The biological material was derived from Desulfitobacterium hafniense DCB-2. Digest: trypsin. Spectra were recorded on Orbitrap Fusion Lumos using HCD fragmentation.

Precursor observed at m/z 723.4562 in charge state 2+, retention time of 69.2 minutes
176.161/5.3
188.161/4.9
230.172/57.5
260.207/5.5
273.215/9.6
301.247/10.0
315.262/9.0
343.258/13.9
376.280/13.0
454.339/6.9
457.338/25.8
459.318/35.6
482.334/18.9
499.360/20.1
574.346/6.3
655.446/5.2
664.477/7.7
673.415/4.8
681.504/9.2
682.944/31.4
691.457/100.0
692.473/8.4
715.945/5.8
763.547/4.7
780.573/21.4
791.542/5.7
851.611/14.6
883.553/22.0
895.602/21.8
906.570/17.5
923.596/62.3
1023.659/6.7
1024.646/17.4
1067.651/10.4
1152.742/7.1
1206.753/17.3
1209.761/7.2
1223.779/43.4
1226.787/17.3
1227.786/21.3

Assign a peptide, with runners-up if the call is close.
(+229.16)-LRPIVDM(+15.99)K(+229.16)
Assignment confidence: high, 98%

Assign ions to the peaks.
- b6, 923.596
- intact tag, 230.172
- b2, 499.360
- b2-NH3, 482.334
- b6-NH3, 906.570
- b1, 343.258
- y1, 376.280
- a1, 315.262
- b4-NH3, 692.473
- b5-NH3, 791.542